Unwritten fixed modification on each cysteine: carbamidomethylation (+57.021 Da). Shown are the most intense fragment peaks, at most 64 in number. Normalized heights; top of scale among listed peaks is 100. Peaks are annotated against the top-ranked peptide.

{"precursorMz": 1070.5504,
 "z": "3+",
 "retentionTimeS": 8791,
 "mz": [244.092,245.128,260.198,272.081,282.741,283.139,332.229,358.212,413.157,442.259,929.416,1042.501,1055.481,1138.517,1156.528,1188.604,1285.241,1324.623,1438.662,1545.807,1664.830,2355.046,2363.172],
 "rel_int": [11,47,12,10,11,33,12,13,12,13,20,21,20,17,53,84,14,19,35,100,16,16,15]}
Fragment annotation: 260.198 y2 +LK | 1188.604 y10 | 1545.807 y13 +PFL | 1055.481 b10 | 1156.528 b11 +T | 1324.623 b13 +PA | 1438.662 b14 +N | 1664.830 b16 +II | 1138.517 b11-H2O | 245.128 internal PF | 283.139 internal PAN | 358.212 internal IPF
Best match: GLTDLTHAMDTPANIIPFLPGHFEVFDLK - fairly confident, 90%
Modifications: none; Bonds covered: 7 of 28; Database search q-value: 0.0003; From protein: Asparagine synthetase [glutamine-hydrolyzing] (ASNS, A0A671WEI7); Location: 163-191; Taxon: Sparus aurata; Neutral mass: 3208.629 Da

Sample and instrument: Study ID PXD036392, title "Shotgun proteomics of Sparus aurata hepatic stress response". Material from Sparus aurata was analysed. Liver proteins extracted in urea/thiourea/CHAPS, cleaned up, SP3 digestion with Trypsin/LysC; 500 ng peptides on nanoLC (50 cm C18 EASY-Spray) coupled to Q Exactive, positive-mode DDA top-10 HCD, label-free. Sample details: material: liver; trial: net handling; time: 45 days. The sample was digested using trypsin. The mass spectrometer was Q Exactive.